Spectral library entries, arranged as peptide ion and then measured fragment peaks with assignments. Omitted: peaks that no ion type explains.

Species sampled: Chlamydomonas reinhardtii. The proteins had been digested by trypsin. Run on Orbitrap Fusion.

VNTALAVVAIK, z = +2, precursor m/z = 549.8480
130.086	14	y1-17
214.118	58	b2
216.098	15	internal NT
270.181	13	internal AVV
297.155	35	b3-18
315.166	22	b3
331.233	30	y3
341.218	17	internal AVVA
355.234	13	internal ALAV
430.302	24	y4
491.308	34	y10-18^2
529.371	27	y5
540.842	36	precursor-18^2
600.409	62	y6
713.492	100	y7
784.530	43	y8
885.574	80	y9
999.618	17	y10
Certainty: 0.99

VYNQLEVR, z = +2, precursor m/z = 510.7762
72.081	78	Imm-V
86.097	31	Imm-L/I
101.071	6	Imm-Q
136.075	92	Imm-Y
175.118	10	y1
235.143	67	a2
243.108	7	internal NQ
263.138	7	b2
274.186	22	y2
403.228	9	y3
516.314	24	y4
644.367	13	y5
741.384	12	y6-17
758.414	100	y6
921.471	11	y7
Certainty: 0.99

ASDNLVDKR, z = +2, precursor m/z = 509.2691
131.081	15	a2
159.076	25	b2
175.119	34	y1
256.092	17	b3-18
303.213	100	y2
372.721	27	y6^2
418.240	18	y3
430.234	28	y7^2
464.746	14	y8-18^2
473.751	47	y8^2
500.263	24	precursor-18^2
517.308	58	y4
630.393	22	y5
744.436	39	y6
859.461	38	y7
Certainty: 0.99

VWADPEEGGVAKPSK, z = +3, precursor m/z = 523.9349
129.102	19	y1-18
130.086	8	y1-17
147.113	11	y1
159.091	11	Imm-W
227.102	13	internal PE
258.160	19	a2
286.154	32	b2
331.197	26	y3
356.144	11	internal PEE
459.291	10	y4
470.187	8	internal PEEGG
501.268	7	y10^2
530.330	13	y5
540.786	7	y11-18^2
549.792	100	y11^2
607.306	24	y12^2
642.824	74	y13^2
735.865	22	y14^2
743.441	24	y8
872.482	17	y9
1098.578	14	y11
Certainty: 0.99

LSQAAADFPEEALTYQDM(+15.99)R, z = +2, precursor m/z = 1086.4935
175.119	8	y1
214.119	7	internal AAA
258.157	15	y2-64
287.136	18	internal SQA
311.171	13	b3-18
322.154	22	y2
329.181	16	b3
358.174	14	internal SQAA
383.193	13	b4-17
400.219	16	b4
454.229	34	b5-17
471.257	12	b5
565.240	12	y4
657.319	10	b7
664.305	9	y5-64
728.304	12	y5
765.356	16	y6-64
829.348	14	y6
878.432	7	y7-64
942.431	11	y7
949.477	11	y8-64
1013.472	14	y8
1304.612	100	y11-64
1368.611	76	y11
1451.679	34	y12-64
1515.681	27	y12
1566.711	27	y13-64
1637.753	20	y14-64
1701.739	17	y14
1772.791	10	y15
Certainty: 0.90